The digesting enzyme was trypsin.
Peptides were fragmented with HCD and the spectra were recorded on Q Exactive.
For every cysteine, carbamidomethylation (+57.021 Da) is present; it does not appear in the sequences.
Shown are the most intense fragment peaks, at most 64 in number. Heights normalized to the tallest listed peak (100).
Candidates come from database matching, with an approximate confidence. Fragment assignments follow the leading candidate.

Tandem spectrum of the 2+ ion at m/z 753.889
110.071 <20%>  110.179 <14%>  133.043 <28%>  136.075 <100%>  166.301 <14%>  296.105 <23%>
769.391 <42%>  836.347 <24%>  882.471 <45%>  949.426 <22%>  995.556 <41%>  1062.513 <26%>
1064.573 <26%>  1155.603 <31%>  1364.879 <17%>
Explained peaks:
ion	m/z
b8	769.391
b9	882.471
b10	995.556
b11	1155.603
imm C(cam)	133.043
imm Y	136.075
Match: RQAGLGGEIICYVA [0.90]
Share of listed intensity explained: 61%
Backbone bonds with an ion: 4 of 13
Precursor neutral mass: 1505.763 Da
Specificity: one end was not made by the enzyme
Stretches of unproven order: R1-E8, Y12-A14